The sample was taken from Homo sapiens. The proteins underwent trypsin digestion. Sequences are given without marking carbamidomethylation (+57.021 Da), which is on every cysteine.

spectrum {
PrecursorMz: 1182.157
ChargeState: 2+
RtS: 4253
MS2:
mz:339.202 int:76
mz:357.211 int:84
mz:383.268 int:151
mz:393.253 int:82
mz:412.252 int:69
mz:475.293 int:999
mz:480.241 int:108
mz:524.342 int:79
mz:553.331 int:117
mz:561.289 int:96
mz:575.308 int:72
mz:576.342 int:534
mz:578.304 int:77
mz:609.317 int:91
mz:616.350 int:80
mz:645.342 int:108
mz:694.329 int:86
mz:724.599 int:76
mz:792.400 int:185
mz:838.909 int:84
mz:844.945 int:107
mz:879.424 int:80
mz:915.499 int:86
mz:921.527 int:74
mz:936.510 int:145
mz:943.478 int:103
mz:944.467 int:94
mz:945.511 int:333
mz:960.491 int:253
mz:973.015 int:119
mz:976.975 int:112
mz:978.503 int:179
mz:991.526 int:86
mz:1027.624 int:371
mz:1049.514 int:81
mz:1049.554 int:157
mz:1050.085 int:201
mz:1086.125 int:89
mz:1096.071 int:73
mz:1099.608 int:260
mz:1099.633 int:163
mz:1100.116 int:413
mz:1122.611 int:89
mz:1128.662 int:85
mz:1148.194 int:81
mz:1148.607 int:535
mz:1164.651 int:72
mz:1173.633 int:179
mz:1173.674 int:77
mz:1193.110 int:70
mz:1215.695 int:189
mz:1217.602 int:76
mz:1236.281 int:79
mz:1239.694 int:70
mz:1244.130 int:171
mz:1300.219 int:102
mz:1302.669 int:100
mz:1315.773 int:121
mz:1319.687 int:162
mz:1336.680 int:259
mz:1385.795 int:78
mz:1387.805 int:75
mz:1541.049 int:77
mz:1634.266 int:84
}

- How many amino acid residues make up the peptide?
  23 amino acid residues.

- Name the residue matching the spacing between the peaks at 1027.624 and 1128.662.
  The gap equals 101.038 and corresponds to threonine (T), which has a residue mass of 101.048.

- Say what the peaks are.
  475.29 = y4, 576.34 = y5 +T, 1027.62 = y10, 1128.66 = y11 +T, 1215.70 = y12 +S, 1385.80 = y14 +AV, 578.30 = b5, 792.40 = b7 +DV, 879.42 = b8 +S, 978.50 = b9 +V, 1049.55 = b10 +A, 1148.61 = b11 +V, 1336.68 = b13 +ST, 1050.09 = b21++, 1099.61 = b22++ +V, 960.49 = b9-H2O, 609.32 = b12-H2O++, 936.51 = b19-NH3++, 1173.63 = p-NH3++, 339.20 = PAGL internal, 357.21 = VSVA internal, 553.33 = PAGLIT internal, 1100.12 = b22++ isotope

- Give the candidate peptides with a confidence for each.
  QNHVVDVSVAVSTPAGLITPIVF
Probability: 98%
Runners-up: none

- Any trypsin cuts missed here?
  The peptide contains none.

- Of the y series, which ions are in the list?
  y4, y5, y10, y11, y12 and y14.

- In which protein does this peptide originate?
  Dihydrolipoyllysine-residue acetyltransferase component of pyruvate dehydrogenase complex, mitochondrial (DLAT, P10515), residues 505 to 527.

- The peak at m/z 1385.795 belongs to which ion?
  The annotation at m/z 1385.795 is y14, which stands for the last 14 residues (AVSTPAGLITPIVF), charge 1+.